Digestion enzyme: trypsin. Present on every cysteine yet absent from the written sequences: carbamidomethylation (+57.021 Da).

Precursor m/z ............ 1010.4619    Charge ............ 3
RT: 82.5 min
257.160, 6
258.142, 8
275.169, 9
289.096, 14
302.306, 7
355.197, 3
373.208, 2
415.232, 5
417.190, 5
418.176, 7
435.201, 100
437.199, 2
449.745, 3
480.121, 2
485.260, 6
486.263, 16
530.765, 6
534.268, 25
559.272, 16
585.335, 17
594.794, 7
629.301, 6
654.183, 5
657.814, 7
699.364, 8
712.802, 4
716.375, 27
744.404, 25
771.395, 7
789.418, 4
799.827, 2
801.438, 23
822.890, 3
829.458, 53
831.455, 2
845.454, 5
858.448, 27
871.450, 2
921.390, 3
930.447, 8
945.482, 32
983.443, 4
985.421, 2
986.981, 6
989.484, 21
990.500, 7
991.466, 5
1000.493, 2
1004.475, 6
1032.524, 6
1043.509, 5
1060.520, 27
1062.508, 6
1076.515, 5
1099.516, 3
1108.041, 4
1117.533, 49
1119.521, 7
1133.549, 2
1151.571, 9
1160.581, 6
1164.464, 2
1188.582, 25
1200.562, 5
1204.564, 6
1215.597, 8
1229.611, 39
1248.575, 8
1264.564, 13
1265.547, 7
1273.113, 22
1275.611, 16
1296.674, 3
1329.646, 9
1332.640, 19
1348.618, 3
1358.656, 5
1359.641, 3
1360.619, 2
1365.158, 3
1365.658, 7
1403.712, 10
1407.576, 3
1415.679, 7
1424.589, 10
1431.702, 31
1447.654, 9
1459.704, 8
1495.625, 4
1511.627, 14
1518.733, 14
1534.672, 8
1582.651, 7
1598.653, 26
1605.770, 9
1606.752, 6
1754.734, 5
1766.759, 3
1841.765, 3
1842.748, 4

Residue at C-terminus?
Lysine, K.

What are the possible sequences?
RITDVMICAGASGVSSCM[Oxidation]GDSGGPLVCQK (prob. 0.99)

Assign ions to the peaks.
  275.169 y2
  435.201 y3
  534.268 y4
  744.404 y6
  801.438 y7
  858.448 y8
  945.482 y9
  1264.564 y12
  1424.589 y13
  712.802 y13++
  1511.627 y14
  1598.653 y15
  799.827 y15++
  1754.734 y17
  1841.765 y18
  921.390 y18++
  486.263 b4
  585.335 b5
  716.375 b6
  829.458 b7
  415.232 b7++
  989.484 b8
  1060.520 b9
  530.765 b9++
  1117.533 b10
  559.272 b10++
  1188.582 b11
  594.794 b11++
  1275.611 b12
  1332.640 b13
  1431.702 b14
  1518.733 b15
  1605.770 b16
  985.421 b19++
  257.160 y2-H2O
  258.142 y2-NH3
  417.190 y3-H2O
  418.176 y3-NH3
  1099.516 y11-H2O
  1200.562 y12-CH4SO
  1407.576 y13-NH3
  1043.509 b9-NH3
  629.301 b12-H2O++
  657.814 b13-H2O++
  1032.524 a9
  1160.581 a11
  1403.712 a14
  289.096 internal-CQ
  480.121 internal-CM[Oxidation]GD